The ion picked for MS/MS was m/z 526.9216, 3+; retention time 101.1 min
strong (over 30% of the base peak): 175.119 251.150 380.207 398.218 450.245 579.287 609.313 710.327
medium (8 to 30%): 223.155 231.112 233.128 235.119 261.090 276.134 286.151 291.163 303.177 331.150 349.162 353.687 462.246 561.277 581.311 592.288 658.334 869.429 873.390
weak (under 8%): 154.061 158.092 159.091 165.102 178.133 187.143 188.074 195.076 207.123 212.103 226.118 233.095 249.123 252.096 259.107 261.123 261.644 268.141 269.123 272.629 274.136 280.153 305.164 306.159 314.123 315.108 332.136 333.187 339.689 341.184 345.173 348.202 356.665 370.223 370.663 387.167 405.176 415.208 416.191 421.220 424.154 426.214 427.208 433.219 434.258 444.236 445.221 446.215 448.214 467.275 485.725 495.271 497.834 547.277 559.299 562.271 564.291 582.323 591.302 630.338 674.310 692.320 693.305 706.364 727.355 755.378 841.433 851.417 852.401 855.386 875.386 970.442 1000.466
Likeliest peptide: NPHLFPYMEFQR
Confidence in the match: 99%
Mods: none
Elemental formula: C74H103N19O18S
Calculated mass: 1577.7449 Da
Bond coverage: 10 of 11
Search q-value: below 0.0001
Protein match: Electron transfer flavoprotein-ubiquinone oxidoreductase (SPO0316, Q5LXA0)
Protein positions: 268-279
Ions assigned: 158.092 is y1-17; 175.119 is y1; 195.076 is b2-17; 207.123 is internal PH-28; 212.103 is b2; 223.155 is internal HL-28; 233.095 is internal ME-28; 233.128 is internal PY-28; 235.119 is internal PH; 251.150 is internal HL; 261.090 is internal ME; 261.123 is internal PY; 276.134 is internal FQ; 286.151 is y2-17; 303.177 is y2; 331.150 is b3-18; 332.136 is b3-17; 345.173 is b6-17^2; 348.202 is internal PHL; 349.162 is b3; 353.687 is b6^2; 387.167 is internal EFQ-18; 398.218 is internal HLF; 405.176 is internal EFQ; 424.154 is internal YME; 426.214 is b7-18^2; 433.219 is y3-17; 444.236 is b4-18; 445.221 is b4-17; 450.245 is y3; 462.246 is b4; 485.725 is y7^2; 495.271 is internal PHLF; 561.277 is y4-18; 579.287 is y4; 591.302 is b5-18; 592.288 is b5-17; 609.313 is b5; 692.320 is y5-18; 693.305 is y5-17; 706.364 is b6; 710.327 is y5; 841.433 is a7; 851.417 is b7-18; 852.401 is b7-17; 855.386 is y6-18; 869.429 is b7; 873.390 is y6; 970.442 is y7; 1000.466 is b8

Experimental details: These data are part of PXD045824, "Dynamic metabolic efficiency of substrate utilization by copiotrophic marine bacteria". Organisms in this study: Alteromonas macleodii and Ruegeria pomeroyi DSS-3. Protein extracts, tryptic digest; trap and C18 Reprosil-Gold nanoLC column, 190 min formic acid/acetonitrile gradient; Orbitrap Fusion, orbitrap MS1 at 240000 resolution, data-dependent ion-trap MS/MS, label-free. Digest: trypsin. Instrument: Orbitrap Fusion.